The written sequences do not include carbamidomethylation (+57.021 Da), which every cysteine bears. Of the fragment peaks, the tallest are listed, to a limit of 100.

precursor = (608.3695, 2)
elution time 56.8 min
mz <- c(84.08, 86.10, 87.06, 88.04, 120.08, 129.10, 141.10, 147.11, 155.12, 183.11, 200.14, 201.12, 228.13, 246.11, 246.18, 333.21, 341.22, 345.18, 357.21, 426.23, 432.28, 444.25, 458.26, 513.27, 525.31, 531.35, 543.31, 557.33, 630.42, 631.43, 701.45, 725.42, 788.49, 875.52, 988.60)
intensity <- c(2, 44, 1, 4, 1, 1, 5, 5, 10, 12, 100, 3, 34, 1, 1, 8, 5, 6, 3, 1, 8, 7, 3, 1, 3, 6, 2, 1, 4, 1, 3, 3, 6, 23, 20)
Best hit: NIISSAVVVSVK
Probability correct: 99%
Mods: none
Chemical formula: C54H98N14O17
Calculated mass: 1214.7234 Da
Mass error: +0.8 ppm
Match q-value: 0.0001
Protein match: Adenylosuccinate synthetase (purA, P56137)
Protein's organism: Helicobacter pylori
Precursor neutral mass: 1214.724 Da
Peak annotations: 147.11: y1 | 246.18: y2 | 333.21: y3 | 432.28: y4 | 531.35: y5 | 630.42: y6 | 701.45: y7 | 788.49: y8 | 875.52: y9 | 988.60: y10 | 228.13: b2 | 341.22: b3 | 129.10: y1-H2O | 87.06: a1 | 200.14: a2 | 183.11: internal-IS-H2O | 201.12: internal-IS | 246.11: internal-SSA | 345.18: internal-SSAV | 357.21: internal-SAVV | 84.08: imm. K-NH3 | 86.10: imm. L/I

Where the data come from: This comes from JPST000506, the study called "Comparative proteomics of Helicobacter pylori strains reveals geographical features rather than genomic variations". The sample: organism: Helicobacter pylori. Digestion was done with trypsin.